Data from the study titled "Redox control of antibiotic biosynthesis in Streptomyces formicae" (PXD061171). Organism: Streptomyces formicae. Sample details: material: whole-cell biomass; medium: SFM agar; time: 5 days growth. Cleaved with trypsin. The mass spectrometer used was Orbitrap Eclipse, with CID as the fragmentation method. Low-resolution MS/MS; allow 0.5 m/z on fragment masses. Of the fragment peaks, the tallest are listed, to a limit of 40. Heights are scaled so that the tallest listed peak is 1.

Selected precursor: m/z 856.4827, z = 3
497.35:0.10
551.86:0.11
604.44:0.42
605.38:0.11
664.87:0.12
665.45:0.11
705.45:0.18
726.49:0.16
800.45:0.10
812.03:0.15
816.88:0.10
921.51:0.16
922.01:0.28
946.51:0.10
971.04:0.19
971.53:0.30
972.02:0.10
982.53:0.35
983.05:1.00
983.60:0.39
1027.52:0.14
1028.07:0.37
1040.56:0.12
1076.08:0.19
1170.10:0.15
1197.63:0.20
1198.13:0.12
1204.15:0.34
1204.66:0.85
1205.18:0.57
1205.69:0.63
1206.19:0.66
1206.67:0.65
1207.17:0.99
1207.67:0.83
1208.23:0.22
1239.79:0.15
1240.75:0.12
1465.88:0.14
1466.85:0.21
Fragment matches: [(726.49, "y6"), (1239.79, "y11"), (1465.88, "y13 +PE"), (982.53, "y17 2+"), (604.44, "b3 +[TMTpro]-LAD"), (946.51, "b6 +NVE"), (551.86, "b7 2+ +R"), (664.87, "b9 2+ +PE"), (921.51, "b14 2+"), (971.53, "b15 2+ +V"), (1028.07, "b16 2+ +L"), (1197.63, "b19 2+ +PLE"), (497.35, "y4-NH3"), (800.45, "b12 2+ or b5-NH3"), (605.38, "b3 M+1"), (1240.75, "y11 M+1")]
Proposed sequence: [TMTpro]-LADNVERPESLALEVLPLER - 99%
Monoisotopic mass: 2566.4291 Da; Precursor error: -1.1 ppm; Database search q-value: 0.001; Protein: Transcriptional regulator (KY5_7255c, A0A291QLD5); Position in protein: 322-341; Protein's organism: Streptomyces formicae; Measured neutral mass: 2566.426 Da; Residues the ladder does not order: L1-D3, N4-E6, P8-E9, S10-E14, P17-E19